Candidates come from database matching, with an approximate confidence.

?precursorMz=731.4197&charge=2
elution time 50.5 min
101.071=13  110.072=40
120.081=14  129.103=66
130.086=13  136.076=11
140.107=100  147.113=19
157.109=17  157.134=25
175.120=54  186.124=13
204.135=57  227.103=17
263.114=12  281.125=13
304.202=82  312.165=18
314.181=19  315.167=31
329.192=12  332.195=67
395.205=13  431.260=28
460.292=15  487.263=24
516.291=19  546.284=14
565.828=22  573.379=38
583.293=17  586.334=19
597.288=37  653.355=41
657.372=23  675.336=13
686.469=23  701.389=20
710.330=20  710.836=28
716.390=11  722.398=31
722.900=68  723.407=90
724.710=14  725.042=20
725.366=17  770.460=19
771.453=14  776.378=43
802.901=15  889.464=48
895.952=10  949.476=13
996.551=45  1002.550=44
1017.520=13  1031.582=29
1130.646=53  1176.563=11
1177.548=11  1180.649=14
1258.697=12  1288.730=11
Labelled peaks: 147.11 = y1 +K; 204.14 = y2 +G; 332.20 = y3 +Q; 431.26 = y4 +V; 546.28 = y5 +D; 675.34 = y6 +E; 776.38 = y7 +T; 889.46 = y8 +I; 1002.55 = y9 +L; 460.29 = b3 +KFK(+56.03); 573.38 = b4 +L; 686.47 = b5 +I; 1031.58 = b8 +TED; 516.29 = b8 2+; 1130.65 = b9 +V; 565.83 = b9 2+; 1258.70 = b10 +Q; 129.10 = y1-H2O; 130.09 = y1-NH3; 186.12 = y2-H2O; 314.18 = y3-H2O; 315.17 = y3-NH3; 722.90 = parent-NH3 2+; 101.07 = imm. Q; 120.08 = imm. F; 723.41 = parent-NH3 2+ 13C
First choice: KFK(+56.03)LITEDVQGK
Confidence: favoured
Alternative assignments: K(+56.03)FKLITEDVQGK [outside chance]
Positional isomers that this scan does not fully resolve.
Species: Homo sapiens
Measured neutral mass: 1460.825 Da

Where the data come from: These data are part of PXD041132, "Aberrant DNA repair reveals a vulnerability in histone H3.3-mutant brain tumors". Species: Homo sapiens. Conditions of this sample: strain: U2OS; material: cells (histone gel bands from total extract). Proteins were digested with trypsin. The measurements used Q Exactive HF as the mass spectrometer and HCD for fragmentation.